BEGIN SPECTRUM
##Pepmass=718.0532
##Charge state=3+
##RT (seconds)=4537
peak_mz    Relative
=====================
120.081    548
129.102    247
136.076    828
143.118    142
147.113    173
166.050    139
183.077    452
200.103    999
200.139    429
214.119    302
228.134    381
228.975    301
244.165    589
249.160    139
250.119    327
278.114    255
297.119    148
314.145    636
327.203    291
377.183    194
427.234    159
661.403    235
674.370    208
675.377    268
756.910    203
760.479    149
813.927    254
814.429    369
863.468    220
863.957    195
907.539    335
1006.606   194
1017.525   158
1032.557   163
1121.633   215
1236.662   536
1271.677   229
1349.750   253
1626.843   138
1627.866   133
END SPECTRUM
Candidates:
  AQNLVNYIDEVFVKFGAPK | firm, 99%
Modifications: none
Theoretical neutral mass: 2151.1364 Da
Matched intensity: 79%
Bonds covered: 10 of 18
Neutral mass: 2151.138 Da
Ion assignments: y1 147.113, y2 244.165, y10 1121.633, y11 1236.662, y12 1349.750, y12++ 675.377, y13++ 756.910, y14 1626.843, y14++ 813.927, y15++ 863.468, b2 200.103, b3 314.145, b4 427.234, y1-H2O 129.102, y18-NH3++ 1032.557, b2-NH3 183.077, b3-NH3 297.119, int. NL-CO 200.139, int. VN 214.119, int. NL 228.134, int. NY-CO 250.119, int. NY 278.114, int. NLV 327.203, int. VNY 377.183, immonium F 120.081, immonium Y 136.076, y14++ M+1 814.429

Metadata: Recorded for this sample: organism: Metallosphaera javensis; material: whole cells; treatment: none (host monoculture). Enzyme: trypsin. Instrument: Orbitrap Exploris 480 (fragmentation by HCD).